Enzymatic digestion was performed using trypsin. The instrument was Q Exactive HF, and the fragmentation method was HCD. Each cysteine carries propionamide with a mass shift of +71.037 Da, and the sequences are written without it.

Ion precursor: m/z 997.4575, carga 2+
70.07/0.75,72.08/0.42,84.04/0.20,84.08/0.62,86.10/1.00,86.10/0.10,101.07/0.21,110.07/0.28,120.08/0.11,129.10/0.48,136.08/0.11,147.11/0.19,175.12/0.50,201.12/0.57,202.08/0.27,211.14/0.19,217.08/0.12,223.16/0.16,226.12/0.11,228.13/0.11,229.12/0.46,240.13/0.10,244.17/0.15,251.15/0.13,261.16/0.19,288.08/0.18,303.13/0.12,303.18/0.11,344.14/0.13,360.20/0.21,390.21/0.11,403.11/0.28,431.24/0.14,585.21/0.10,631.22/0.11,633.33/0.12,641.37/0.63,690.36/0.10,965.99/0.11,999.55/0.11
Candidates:
1. DLDGDDVTVDGNHPLAGQR, fairly confident, 90%
Chemical formula: C81H128N26O33
Monoisotopic mass: 1992.9137 Da
Explained intensity: 63%
Precursor neutral mass: 1992.900 Da
Order taken from the database: D1-L2, G4-D6, V7-H13, P14-L15
Fragment ions: 70.07 = imm. P, 72.08 = imm. V, 84.04 = imm. Q-NH3, 86.10 = imm. L/I, 101.07 = imm. Q, 110.07 = imm. H, 175.12 = y1, 201.12 = a2, 211.14 = int PL, 229.12 = b2, 288.08 = int DGD, 303.18 = y2, 344.14 = b3, 360.20 = y3, 403.11 = int DGDD, 431.24 = y4, 631.22 = b6, 641.37 = y6